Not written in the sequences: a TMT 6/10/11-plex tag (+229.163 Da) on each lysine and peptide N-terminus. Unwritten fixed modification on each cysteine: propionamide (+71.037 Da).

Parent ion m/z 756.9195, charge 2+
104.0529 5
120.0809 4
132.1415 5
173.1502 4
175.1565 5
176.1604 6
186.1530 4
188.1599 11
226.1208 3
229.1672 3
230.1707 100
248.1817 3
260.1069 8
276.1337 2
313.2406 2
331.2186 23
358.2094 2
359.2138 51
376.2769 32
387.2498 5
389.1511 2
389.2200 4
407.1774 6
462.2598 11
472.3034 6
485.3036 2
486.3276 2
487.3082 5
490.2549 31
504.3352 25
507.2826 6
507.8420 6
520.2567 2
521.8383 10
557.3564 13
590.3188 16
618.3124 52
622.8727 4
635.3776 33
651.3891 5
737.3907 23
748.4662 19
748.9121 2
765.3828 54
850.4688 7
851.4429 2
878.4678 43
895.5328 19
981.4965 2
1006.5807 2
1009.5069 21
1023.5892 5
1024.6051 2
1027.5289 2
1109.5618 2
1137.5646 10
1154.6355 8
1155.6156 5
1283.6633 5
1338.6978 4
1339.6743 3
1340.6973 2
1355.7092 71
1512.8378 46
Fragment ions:
imm. M	104.0529
imm. F	120.0809
whole tag	230.1707
internal MQ	260.1069
internal QF	276.1337
a1	331.2186
b1	359.2138
y1	376.2769
internal QFL	389.2200
internal MQF	407.1774
a2	462.2598
y2-H2O	486.3276
y2-NH3	487.3082
b2	490.2549
y2	504.3352
internal MQFL	520.2567
a3	590.3188
b3	618.3124
y3	635.3776
a4	737.3907
y4	748.4662
b4	765.3828
a5	850.4688
b5	878.4678
y5	895.5328
b6	1009.5069
y6	1023.5892
b7	1137.5646
y7	1154.6355
p	1512.8378
What it could be: {"EMQFLMQK": 0.99}
Modifications: only the fixed ones
Calculated monoisotopic mass: 1511.8246 Da
Mass error: -0.1 ppm
Share of listed intensity explained: 76%
Bond coverage: 7 of 7
Taxon: Mus musculus
Measured neutral mass: 1511.824 Da
Residues whose order the peaks leave open: none

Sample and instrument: The sample was prepared from Mus musculus. Sample details: material: brain myelin; mixed conditions: wild type and FA2H knockout at 6, 13 and 17 months. Proteins were digested with trypsin. Measurements were performed with LTQ Orbitrap Velos as the instrument. Peaks come from MaxQuant's processed lists, in which most multiply charged fragments are given as 1+.